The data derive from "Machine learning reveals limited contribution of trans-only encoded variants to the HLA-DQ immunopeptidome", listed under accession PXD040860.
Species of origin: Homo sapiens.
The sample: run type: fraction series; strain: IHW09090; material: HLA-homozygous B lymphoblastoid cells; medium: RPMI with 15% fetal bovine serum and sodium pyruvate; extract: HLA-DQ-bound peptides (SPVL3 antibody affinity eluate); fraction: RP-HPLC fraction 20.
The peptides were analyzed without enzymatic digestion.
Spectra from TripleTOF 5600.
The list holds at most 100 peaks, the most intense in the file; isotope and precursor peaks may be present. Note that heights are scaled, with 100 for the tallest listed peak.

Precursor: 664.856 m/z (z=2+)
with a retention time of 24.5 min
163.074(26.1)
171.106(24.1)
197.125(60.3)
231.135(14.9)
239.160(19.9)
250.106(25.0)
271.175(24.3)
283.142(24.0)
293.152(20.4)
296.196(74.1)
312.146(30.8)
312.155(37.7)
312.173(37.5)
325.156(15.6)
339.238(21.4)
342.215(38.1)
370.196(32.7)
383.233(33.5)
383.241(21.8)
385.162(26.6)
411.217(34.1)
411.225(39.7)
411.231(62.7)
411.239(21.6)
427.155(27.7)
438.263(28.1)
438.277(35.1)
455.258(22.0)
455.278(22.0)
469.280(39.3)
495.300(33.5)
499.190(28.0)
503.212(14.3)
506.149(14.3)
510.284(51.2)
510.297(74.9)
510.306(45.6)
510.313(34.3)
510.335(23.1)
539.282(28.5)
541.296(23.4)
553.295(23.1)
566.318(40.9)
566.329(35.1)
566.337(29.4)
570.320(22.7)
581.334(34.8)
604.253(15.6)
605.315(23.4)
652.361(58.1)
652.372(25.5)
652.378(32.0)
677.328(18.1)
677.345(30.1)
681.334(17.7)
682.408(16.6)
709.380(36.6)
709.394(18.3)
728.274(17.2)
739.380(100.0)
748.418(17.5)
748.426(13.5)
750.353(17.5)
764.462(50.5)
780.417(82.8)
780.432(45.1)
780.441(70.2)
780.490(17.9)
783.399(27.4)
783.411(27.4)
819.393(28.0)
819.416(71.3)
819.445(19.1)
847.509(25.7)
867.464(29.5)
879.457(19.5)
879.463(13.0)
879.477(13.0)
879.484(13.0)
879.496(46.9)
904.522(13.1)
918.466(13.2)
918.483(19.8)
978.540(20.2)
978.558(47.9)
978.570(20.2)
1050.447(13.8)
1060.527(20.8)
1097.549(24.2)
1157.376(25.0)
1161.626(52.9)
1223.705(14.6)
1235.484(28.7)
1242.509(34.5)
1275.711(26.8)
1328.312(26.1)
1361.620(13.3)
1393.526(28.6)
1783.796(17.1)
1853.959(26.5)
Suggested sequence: VDPVVAAGAVVTSSG [0.99]
Modifications: none | Calculated mass: 1327.6983 Da | Matched intensity: 20% | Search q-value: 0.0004 | From protein: Sialidase-1 (NEU1, Q99519) | Precursor neutral mass: 1327.697 Da | Order not shown by the fragments: V1-P3, S14-G15
Ions assigned: {"163.074": "y2", "250.106": "y3", "312.155": "b3", "383.233": "a4", "411.225": "b4", "510.297": "b5", "581.334": "b6", "652.361": "b7", "677.345": "y8", "709.394": "b8", "780.432": "b9", "819.416": "y10", "879.496": "b10", "918.483": "y11", "978.558": "b11"}